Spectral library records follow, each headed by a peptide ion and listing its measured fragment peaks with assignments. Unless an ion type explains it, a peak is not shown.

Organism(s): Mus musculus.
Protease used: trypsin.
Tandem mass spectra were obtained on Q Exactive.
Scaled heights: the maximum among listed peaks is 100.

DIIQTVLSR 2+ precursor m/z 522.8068
{175.12, 39.1}[y1] {201.12, 100.0}[a2]
{229.12, 15.2}[b2] {262.15, 12.2}[y2]
{375.23, 13.4}[y3] {575.35, 85.5}[y5]
{703.41, 83.2}[y6] {816.49, 25.6}[y7]
Confidence: 99%

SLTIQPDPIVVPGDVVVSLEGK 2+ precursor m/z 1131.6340
{101.07, 2.1}[Q immonium] {169.13, 2.1}[int VP-28]
{173.13, 11.5}[a2] {183.15, 10.5}[int PI-28]
{187.14, 15.8}[int LT-28] {197.13, 5.3}[int VP]
{201.12, 21.6}[b2] {204.14, 6.6}[y2]
{211.14, 8.5}[int PI] {213.09, 2.9}[int PD]
{215.14, 14.2}[int LT] {242.15, 7.3}[int IQ]
{270.11, 8.8}[int PGD] {284.16, 43.1}[b3-18]
{310.14, 5.7}[int PDP] {310.21, 17.1}[int PIV]
{315.17, 2.0}[y3-18] {333.18, 3.3}[y3]
{343.20, 5.6}[int TIQ] {369.18, 11.6}[int VPGD]
{387.26, 1.8}[a4] {397.25, 20.5}[b4-18]
{409.28, 8.5}[int PIVV] {415.26, 3.3}[b4]
{423.22, 12.8}[int PDPI] {425.24, 1.6}[int DPIV]
{440.25, 3.3}[int TIQP] {468.25, 15.0}[int PGDVV]
{522.29, 14.5}[int PDPIV] {533.29, 16.0}[y5]
{567.31, 12.9}[int PGDVVV] {621.36, 9.5}[int PDPIVV]
{632.36, 9.6}[y6] {731.43, 3.7}[y7]
{830.49, 4.9}[y8] {916.01, 3.1}[y18-17(2+)]
{1081.59, 2.8}[y11-18] {1099.60, 100.0}[y11]
{1198.67, 16.3}[y12] {1297.74, 4.4}[y13]
Confidence: 99%